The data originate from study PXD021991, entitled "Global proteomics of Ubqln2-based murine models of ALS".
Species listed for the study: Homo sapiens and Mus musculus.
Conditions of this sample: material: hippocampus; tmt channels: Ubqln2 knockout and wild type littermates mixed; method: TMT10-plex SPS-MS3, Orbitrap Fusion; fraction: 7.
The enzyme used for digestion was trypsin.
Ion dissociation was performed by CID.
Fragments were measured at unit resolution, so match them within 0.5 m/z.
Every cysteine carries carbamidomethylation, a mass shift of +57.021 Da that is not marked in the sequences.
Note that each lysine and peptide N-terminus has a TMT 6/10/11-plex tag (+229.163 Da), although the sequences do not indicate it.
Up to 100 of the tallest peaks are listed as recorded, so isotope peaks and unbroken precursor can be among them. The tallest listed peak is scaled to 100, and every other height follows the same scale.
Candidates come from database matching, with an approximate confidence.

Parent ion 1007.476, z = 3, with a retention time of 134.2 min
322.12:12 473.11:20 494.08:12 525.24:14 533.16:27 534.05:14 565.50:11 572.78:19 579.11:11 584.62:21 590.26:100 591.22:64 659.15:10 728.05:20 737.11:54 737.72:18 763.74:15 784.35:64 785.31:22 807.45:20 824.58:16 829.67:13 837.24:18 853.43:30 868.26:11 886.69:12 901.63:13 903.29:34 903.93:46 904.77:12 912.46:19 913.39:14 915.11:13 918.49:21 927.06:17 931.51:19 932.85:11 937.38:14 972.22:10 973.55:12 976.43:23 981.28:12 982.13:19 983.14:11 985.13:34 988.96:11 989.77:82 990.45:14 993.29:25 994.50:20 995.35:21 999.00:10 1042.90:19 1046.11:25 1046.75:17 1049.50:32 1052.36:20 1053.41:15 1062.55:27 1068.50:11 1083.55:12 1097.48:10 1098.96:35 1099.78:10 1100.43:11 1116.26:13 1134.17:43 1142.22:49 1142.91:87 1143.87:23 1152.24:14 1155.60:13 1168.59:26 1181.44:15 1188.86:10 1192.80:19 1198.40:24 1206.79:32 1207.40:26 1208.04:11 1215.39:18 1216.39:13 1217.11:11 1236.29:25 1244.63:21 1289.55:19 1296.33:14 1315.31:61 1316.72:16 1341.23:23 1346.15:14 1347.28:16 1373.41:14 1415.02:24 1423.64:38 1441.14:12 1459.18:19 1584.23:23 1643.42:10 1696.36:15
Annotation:
- y2 +FR, 322.12
- y4 +PN, 533.16
- y5 +G, 590.26
- y6 +F, 737.11
- y9 +NNS, 1052.36
- y10 +Y, 1215.39
- y15(2+), 853.43
- y16(2+) +F, 927.06
- b3 +AGD, 473.11
- b6 +PTI, 784.35
- b7 +Q, 912.46
- b9 +QG, 1097.48
- b10 +A, 1168.59
- b16(2+), 903.93
- b17(2+) +Y, 985.13
- b19(2+) +NN, 1098.96
- b20(2+) +S, 1142.91
- b22(2+) +FG, 1244.63
- b25(2+) +PNF, 1423.64
- y10-17, 1198.40
- b24-18(2+), 1341.23
- b6 isotope, 785.31
- b7 isotope, 913.39
- y9 isotope, 1053.41
- y10 isotope, 1216.39
Leading candidate: AGDPTIQQGAFGSSQMYNNSFGPNFR
Estimated confidence: 90%
Runners-up: none
PTMs: only the fixed ones
Molecular formula: C129[13C]4H195N36[15N]O42S
Calculated mass: 3019.4086 Da
Backbone bonds with an ion: 14 of 25
Neutral mass: 3019.406 Da